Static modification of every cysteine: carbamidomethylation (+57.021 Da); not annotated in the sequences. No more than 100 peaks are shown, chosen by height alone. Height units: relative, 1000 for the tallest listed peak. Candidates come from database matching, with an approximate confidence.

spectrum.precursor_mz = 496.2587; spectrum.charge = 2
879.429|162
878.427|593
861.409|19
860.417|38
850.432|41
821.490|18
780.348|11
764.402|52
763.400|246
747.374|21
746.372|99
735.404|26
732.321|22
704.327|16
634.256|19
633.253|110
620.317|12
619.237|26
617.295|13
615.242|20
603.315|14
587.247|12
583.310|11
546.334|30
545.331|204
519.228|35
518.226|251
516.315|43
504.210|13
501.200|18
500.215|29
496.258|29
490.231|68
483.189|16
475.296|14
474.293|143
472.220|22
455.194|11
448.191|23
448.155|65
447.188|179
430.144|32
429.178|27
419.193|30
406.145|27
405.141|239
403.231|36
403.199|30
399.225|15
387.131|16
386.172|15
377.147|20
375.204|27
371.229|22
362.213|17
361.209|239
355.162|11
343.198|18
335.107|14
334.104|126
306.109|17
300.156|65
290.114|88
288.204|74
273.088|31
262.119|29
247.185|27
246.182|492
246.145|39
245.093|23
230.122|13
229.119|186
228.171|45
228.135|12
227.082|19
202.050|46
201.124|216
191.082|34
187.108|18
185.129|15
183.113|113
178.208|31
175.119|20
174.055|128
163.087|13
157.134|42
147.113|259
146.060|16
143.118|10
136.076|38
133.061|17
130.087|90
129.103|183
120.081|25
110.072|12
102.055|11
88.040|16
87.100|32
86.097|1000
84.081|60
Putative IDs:
  [Acetyl]-MKTN[Deamidated]DIVK (0.99)
Chemical formula: C42H74N10O15S
Share of listed intensity explained: 43%
Backbone bonds with an ion: 6 of 7
Neutral mass: 990.503 Da
Order not shown by the fragments: K2-T3
Annotated peaks:
ion	m/z
imm. K-17	84.081
imm. L/I	86.097
imm. L/I+i	87.100
imm. D	88.040
y(1)-18	129.103
y(1)-17	130.087
a(1)	146.060
y(1)	147.113
b(1)	174.055
y(2)-18	228.171
y(2)	246.182
y(2)+i	247.185
a(3)	375.204
b(3)-17	386.172
b(3)	403.199
y(4)	474.293
y(4)+i	475.296
a(4)	490.231
prec^2	496.258
b(4)-18	500.215
b(4)-17	501.200
b(4)	518.226
b(4)+i	519.228
b(5)-18	615.242
b(5)	633.253
b(5)+i	634.256

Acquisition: Organism of origin: Borreliella burgdorferi. Cultured spirochetes; membrane proteins enriched by surface biotinylation, total proteome fractionated by high pH reversed-phase chromatography; tryptic digests analysed by LC-MS/MS (Q Exactive and other instruments). Experimental condition: run type: fraction series; strain: B31-5A4; extract: total proteome, high pH reversed-phase fractionation; fraction: fraction 14.